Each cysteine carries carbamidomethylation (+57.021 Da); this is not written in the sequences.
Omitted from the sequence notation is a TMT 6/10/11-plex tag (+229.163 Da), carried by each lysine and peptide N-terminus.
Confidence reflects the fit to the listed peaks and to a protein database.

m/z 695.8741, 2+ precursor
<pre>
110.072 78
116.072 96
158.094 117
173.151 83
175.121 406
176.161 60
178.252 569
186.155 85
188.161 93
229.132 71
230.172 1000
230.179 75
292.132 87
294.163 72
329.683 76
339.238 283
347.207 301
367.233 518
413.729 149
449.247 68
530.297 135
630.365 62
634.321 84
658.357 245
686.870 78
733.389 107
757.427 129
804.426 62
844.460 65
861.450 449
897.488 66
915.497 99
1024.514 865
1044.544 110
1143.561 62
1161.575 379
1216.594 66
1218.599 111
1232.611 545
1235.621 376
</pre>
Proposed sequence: HYGAVSAETAR
Match confidence: very strong, 99%
Modified residues: only the fixed ones | Formula: C57[13C]4H96N17[15N]O19 | Calculated monoisotopic mass: 1389.7204 Da | Intensity explained: 67% | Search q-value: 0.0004 | Protein: Putative competence-damage inducible protein (cinA, B8G081) | Location: 323-333 | Organism: Desulfitobacterium hafniense | Specificity: one end was not made by the enzyme
Marked peaks: 175.121 = y1; 347.207 = y3; 634.321 = y6; 733.389 = y7; 804.426 = y8; 861.450 = y9; 1024.514 = y10; 367.233 = b1; 530.297 = b2; 658.357 = b4; 757.427 = b5; 844.460 = b6; 915.497 = b7; 1044.544 = b8; 158.094 = y1-NH3; 229.132 = y2-NH3; 413.729 = b6-H2O²⁺; 897.488 = b7-H2O; 449.247 = b7-H2O²⁺; 339.238 = a1; 630.365 = a4; 686.870 = precursor-H2O²⁺; 292.132 = YGA internal; 110.072 = H immonium; 230.172 = intact tag

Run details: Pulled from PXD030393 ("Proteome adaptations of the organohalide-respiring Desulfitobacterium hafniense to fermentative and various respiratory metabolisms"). In terms of species, the sample is from Desulfitobacterium hafniense DCB-2. Conditions of this sample: strain: DCB-2; material: cells; extract: OFF-Gel peptide fraction; fraction: 09. Cleaved with trypsin. MS instrument: Orbitrap Fusion Lumos | fragmentation: HCD.